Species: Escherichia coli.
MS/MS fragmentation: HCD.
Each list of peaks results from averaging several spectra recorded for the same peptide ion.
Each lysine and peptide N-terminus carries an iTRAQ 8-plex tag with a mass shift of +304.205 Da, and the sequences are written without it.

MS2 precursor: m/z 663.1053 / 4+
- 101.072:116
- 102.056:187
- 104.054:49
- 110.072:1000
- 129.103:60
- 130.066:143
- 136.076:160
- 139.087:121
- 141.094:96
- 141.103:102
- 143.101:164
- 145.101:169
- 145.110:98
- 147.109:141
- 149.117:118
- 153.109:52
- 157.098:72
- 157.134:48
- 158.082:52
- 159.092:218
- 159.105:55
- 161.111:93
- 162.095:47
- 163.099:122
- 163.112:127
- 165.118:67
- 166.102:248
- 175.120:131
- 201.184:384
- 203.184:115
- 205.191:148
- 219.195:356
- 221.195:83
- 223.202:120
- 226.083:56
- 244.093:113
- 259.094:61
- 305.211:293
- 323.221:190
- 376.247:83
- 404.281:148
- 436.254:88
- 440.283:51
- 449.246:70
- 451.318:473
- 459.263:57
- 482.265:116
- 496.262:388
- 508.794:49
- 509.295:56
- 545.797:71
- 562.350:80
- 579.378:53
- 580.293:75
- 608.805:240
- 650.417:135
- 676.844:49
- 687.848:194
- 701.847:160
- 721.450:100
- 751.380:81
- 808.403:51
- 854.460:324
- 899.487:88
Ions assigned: 110.072 is imm H | 451.318 is y1 | 305.211 is intact tag | 608.805 is b8²⁺ | 159.092 is imm W | 102.056 is imm E | 701.847 is b9²⁺ | 650.417 is y3 | 101.072 is imm Q | 721.450 is y4 | 376.247 is b1 | 751.380 is b10²⁺ | 562.350 is y2-NH3 | 580.293 is b7²⁺ | 449.246 is b5²⁺ | 509.295 is y7-NH3²⁺ | 579.378 is y2 | 808.403 is b11²⁺
Sequence: AHQQQFDGWVNEALAAQK
Chance of being right: 0.99
Alternatives: none
Modified residues: only the fixed ones
Share of listed intensity explained: 38%
Taxon: Escherichia coli
Stretches of unproven order: H2-Q5, F6-D7, E12-L14